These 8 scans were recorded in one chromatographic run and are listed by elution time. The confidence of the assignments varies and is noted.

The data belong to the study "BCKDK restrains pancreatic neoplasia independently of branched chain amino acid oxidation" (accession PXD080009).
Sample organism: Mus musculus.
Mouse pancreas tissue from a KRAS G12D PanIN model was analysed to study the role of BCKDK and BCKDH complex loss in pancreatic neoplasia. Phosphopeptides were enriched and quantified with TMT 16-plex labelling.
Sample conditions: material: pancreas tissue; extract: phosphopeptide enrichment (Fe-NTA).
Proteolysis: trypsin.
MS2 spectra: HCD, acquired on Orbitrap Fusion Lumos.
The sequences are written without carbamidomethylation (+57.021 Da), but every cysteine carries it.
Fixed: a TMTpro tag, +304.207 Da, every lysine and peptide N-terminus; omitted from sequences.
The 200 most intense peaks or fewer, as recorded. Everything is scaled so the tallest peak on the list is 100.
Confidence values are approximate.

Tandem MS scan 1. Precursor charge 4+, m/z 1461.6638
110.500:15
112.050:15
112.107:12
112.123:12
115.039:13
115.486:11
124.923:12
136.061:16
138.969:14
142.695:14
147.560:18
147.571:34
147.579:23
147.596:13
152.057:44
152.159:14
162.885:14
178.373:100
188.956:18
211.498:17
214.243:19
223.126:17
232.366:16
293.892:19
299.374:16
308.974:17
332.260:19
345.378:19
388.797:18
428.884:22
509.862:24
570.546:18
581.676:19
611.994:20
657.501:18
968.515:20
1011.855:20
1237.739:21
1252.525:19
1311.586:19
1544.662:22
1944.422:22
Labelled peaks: nothing assigned
Sequence: no confident match

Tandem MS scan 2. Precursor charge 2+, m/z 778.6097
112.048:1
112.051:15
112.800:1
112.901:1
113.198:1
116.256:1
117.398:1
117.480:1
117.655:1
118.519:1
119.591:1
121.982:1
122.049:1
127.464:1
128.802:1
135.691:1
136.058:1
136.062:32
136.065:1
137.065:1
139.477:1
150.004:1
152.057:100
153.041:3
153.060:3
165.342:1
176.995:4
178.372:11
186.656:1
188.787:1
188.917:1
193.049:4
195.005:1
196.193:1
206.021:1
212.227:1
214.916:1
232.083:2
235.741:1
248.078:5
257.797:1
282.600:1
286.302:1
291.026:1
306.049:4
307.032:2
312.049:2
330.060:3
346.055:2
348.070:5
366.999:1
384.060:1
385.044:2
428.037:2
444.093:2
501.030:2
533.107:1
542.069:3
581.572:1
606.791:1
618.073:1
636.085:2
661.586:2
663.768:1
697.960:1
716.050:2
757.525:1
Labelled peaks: nothing assigned
Sequence: no confident match

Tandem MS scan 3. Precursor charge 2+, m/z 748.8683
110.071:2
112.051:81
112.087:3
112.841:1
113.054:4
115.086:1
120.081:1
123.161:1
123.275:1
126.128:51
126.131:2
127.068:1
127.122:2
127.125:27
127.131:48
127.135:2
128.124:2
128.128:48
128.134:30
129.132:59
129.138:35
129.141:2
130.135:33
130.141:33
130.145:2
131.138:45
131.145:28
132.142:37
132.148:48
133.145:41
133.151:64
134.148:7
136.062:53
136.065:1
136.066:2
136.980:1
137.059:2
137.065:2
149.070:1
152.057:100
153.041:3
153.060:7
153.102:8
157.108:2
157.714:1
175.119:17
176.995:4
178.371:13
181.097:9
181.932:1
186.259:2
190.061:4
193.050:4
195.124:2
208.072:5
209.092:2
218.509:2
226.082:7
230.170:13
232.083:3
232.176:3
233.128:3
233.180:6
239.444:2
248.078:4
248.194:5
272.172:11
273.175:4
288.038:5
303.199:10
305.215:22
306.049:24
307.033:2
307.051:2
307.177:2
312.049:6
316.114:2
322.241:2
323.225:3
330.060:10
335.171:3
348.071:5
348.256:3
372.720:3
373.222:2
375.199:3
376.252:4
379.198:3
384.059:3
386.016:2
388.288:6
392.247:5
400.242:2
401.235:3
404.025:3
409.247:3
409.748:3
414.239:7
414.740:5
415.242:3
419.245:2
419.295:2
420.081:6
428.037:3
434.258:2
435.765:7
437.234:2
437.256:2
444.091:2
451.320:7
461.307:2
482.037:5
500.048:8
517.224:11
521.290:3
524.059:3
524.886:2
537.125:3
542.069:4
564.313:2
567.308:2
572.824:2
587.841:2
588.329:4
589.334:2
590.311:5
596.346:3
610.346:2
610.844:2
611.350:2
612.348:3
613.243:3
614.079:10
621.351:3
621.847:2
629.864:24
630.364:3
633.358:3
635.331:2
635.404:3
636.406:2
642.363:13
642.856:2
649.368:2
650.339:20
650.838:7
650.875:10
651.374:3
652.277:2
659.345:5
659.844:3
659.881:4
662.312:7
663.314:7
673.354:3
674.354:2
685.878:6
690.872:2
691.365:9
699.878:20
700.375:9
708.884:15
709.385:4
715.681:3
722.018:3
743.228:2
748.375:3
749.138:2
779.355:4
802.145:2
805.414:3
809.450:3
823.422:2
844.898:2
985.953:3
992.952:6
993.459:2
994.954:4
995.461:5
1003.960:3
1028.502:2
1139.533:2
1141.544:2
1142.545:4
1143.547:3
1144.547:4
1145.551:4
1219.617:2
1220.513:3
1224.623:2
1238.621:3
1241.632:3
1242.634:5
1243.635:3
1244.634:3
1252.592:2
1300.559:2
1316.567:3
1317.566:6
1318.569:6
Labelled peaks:
133.151 → reporter ion
129.132 → reporter ion
126.128 → reporter ion
128.128 → reporter ion
127.131 → reporter ion
132.148 → reporter ion
131.138 → reporter ion
133.145 → reporter ion
132.142 → reporter ion
129.138 → reporter ion
130.141 → reporter ion
130.135 → reporter ion
128.134 → reporter ion
131.145 → reporter ion
127.125 → reporter ion
305.215 → cleaved tag
699.878 → parent-H3PO4(2+)
700.375 → parent-H3PO4(2+) iso1
451.320 → y1
134.148 → reporter ion
590.311 → b3-H3PO4
392.247 → b1
809.450 → y4
521.290 → b2
126.131 → reporter ion
127.122 → reporter ion
611.350 → y2
127.135 → reporter ion
129.141 → reporter ion
128.124 → reporter ion
130.145 → reporter ion
Sequence: SES[+79.9663]PTCK - 30%; or something else - 70%

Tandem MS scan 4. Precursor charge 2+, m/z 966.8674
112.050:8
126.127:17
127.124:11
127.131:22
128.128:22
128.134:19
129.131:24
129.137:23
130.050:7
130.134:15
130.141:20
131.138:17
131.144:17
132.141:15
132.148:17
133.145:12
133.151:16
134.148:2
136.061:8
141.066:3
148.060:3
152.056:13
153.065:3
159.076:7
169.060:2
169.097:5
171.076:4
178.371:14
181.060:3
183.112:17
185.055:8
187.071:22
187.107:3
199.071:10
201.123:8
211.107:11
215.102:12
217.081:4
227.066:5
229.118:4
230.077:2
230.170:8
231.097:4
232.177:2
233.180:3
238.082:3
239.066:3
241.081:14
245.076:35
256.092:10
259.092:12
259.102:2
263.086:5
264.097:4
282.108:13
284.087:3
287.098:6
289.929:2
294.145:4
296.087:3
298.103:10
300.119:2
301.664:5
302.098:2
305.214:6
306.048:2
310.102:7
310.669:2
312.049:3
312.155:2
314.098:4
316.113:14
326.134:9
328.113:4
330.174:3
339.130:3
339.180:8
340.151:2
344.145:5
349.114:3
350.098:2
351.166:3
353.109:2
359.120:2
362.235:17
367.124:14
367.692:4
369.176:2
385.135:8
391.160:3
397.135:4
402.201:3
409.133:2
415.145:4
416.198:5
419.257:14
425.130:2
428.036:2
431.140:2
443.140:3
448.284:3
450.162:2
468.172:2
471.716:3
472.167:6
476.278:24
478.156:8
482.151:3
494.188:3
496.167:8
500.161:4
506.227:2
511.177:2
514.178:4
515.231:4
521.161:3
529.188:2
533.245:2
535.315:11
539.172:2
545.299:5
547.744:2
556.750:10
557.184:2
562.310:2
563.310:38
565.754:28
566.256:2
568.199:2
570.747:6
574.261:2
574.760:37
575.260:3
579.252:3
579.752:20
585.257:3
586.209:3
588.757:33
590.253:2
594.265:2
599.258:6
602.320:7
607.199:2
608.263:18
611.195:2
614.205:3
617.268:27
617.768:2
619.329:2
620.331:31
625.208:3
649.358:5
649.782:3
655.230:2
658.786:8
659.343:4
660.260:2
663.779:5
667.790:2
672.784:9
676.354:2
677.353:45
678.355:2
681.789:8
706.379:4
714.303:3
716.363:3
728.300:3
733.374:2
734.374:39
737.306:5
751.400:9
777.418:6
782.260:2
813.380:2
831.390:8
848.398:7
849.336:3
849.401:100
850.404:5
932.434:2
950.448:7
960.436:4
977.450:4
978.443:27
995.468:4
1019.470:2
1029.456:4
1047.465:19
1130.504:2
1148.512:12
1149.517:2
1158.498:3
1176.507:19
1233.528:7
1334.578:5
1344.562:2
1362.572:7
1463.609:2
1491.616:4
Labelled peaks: nothing assigned
Sequence: unknown

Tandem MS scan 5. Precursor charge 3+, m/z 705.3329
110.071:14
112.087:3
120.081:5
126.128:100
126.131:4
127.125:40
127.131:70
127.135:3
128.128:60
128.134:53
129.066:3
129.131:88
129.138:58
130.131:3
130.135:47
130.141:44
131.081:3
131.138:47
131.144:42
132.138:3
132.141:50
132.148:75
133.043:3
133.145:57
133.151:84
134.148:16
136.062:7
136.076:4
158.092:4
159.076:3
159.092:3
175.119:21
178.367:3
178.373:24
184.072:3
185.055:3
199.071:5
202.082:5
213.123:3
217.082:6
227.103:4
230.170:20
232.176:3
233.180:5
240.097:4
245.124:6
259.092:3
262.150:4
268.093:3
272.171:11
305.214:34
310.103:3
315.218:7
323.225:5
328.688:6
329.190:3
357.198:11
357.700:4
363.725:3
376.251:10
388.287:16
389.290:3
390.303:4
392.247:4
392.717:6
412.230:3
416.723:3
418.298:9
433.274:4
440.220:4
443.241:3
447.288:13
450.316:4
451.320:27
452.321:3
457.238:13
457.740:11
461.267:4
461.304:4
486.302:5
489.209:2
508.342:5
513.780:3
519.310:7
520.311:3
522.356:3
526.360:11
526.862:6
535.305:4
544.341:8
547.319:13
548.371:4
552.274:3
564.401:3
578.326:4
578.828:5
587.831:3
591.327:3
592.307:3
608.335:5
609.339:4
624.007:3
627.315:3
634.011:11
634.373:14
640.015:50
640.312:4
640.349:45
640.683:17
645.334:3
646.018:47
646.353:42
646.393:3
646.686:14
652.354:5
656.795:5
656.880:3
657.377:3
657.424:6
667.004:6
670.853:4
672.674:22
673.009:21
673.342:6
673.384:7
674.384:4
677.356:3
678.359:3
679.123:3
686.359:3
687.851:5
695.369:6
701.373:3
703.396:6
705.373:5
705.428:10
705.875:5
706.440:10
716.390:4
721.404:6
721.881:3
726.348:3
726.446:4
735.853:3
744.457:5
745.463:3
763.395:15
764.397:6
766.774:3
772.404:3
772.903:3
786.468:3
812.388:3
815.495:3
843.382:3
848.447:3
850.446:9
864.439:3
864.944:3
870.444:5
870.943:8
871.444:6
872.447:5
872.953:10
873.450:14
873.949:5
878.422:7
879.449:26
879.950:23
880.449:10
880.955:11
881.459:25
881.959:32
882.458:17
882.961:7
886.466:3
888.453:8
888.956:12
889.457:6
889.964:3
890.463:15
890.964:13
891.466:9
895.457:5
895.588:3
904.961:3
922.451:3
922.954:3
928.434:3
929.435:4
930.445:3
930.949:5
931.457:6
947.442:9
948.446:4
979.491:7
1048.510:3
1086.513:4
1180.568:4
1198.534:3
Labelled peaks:
126.128 → reporter ion
129.131 → reporter ion
133.151 → reporter ion
132.148 → reporter ion
127.131 → reporter ion
128.128 → reporter ion
129.138 → reporter ion
133.145 → reporter ion
128.134 → reporter ion
132.141 → reporter ion
130.135 → reporter ion
131.138 → reporter ion
130.141 → reporter ion
131.144 → reporter ion
127.125 → reporter ion
305.214 → cleaved tag
672.674 → parent-H3PO4(3+)
673.009 → parent-H3PO4(3+) iso1
175.119 → y1
134.148 → reporter ion
763.395 → y7
547.319 → y5
418.298 → b1
947.442 → y9-H3PO4
544.341 → b3-H3PO4
878.422 → y8
245.124 → y2-NH3
764.397 → y7 iso1
673.342 → parent-H3PO4(3+) iso2
657.424 → b4-H3PO4
895.457 → b6-H2O
486.302 → b7-H3PO4(2+)
687.851 → y13-H3PO4(2+)
744.457 → b5-H3PO4
126.131 → reporter ion
262.150 → y2
390.303 → a1
158.092 → y1-NH3
948.446 → y9-H3PO4 iso1
627.315 → b9-H3PO4(2+)
127.135 → reporter ion
815.495 → b6-H3PO4
112.087 → R-NH3 immonium
130.131 → reporter ion
552.274 → y10-H3PO4(2+)
132.138 → reporter ion
745.463 → b5-H3PO4 iso1
Sequence: LGS[+79.9663]LSARS[+79.9663]DSEATISR - 95%

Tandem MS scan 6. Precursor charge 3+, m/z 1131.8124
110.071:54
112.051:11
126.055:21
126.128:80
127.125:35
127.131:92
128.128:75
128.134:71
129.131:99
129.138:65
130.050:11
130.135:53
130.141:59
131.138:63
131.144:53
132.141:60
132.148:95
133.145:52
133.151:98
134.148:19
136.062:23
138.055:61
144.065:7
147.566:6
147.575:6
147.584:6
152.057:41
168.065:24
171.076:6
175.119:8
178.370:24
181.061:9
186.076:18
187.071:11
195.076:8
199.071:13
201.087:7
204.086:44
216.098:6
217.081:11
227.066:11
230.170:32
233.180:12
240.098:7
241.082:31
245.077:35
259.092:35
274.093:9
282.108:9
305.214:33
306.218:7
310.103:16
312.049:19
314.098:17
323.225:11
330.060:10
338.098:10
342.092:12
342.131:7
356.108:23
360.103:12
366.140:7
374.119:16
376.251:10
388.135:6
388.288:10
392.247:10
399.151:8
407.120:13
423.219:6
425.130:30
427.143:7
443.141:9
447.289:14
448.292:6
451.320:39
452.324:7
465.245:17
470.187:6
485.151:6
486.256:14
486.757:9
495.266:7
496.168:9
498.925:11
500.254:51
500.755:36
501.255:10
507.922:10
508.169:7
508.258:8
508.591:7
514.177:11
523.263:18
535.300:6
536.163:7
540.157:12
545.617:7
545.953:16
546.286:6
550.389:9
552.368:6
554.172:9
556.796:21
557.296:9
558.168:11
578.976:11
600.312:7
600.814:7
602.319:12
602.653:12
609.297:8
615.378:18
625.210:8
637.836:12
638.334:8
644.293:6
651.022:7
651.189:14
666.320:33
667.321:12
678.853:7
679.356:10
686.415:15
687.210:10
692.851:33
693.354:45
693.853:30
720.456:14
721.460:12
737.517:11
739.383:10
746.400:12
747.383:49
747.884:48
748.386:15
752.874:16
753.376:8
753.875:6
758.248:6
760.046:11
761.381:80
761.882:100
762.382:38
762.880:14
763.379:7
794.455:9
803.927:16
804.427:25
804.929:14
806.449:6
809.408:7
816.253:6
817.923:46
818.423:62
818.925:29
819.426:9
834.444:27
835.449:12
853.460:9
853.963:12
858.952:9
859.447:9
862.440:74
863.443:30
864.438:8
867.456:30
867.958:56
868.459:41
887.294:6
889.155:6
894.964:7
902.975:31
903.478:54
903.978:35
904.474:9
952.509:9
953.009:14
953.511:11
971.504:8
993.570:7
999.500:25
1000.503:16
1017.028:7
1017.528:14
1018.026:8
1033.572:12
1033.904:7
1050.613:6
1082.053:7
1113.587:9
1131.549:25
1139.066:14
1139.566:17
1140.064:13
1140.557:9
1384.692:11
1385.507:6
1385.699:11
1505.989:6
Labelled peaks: nothing assigned
Sequence: no reliable match

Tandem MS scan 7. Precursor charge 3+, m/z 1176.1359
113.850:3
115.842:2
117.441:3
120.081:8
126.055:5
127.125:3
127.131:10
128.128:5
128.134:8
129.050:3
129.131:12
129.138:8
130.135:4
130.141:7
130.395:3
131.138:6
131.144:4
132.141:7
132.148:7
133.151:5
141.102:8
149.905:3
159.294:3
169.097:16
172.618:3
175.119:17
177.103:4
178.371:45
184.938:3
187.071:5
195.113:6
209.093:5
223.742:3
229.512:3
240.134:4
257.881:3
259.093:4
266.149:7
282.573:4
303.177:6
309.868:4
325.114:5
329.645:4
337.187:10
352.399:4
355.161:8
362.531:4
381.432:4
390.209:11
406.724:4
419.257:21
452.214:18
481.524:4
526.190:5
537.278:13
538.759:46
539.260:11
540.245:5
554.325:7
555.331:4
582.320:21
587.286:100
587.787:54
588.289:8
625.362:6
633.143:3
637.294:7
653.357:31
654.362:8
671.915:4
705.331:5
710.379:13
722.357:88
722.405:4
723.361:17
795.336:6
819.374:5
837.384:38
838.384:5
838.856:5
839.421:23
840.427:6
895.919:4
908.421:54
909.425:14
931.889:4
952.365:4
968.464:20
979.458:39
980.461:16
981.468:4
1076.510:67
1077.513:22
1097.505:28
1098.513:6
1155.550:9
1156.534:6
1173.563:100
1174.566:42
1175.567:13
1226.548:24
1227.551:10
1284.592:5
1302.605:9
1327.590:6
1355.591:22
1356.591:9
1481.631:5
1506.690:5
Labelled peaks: nothing assigned
Sequence: not identified

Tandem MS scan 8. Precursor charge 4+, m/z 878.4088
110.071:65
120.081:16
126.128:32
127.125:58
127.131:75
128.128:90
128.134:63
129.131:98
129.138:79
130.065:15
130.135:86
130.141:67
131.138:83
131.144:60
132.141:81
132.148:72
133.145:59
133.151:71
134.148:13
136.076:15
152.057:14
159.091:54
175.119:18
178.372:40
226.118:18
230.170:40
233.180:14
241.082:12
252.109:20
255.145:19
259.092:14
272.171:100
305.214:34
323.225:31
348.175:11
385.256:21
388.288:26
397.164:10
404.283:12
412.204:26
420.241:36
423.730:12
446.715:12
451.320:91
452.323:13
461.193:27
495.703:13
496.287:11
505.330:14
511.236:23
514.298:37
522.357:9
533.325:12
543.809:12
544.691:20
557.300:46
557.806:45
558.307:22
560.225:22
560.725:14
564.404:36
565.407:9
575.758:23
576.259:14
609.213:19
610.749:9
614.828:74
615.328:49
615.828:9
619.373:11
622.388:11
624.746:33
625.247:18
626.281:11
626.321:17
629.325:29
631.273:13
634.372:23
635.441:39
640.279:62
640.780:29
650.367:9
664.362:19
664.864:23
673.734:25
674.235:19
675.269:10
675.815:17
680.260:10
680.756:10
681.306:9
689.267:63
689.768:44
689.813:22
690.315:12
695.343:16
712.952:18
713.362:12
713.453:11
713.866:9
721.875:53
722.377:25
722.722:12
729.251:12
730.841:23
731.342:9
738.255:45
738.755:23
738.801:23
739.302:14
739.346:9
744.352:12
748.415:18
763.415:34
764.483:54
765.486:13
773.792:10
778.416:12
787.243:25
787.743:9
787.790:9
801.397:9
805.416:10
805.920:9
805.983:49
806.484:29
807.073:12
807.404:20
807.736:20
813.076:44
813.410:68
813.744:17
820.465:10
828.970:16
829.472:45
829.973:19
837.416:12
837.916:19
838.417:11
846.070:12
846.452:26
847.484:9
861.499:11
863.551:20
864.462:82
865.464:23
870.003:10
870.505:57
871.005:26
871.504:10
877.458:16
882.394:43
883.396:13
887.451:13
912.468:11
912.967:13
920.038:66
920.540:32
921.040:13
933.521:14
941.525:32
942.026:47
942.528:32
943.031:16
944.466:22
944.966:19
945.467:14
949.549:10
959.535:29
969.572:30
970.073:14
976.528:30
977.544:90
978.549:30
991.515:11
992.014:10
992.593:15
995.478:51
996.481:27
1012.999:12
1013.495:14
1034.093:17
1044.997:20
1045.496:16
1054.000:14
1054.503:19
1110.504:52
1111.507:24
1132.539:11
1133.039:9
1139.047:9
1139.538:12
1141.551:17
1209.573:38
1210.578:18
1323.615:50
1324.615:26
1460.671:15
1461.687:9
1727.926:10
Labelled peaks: nothing assigned
Sequence: no confident match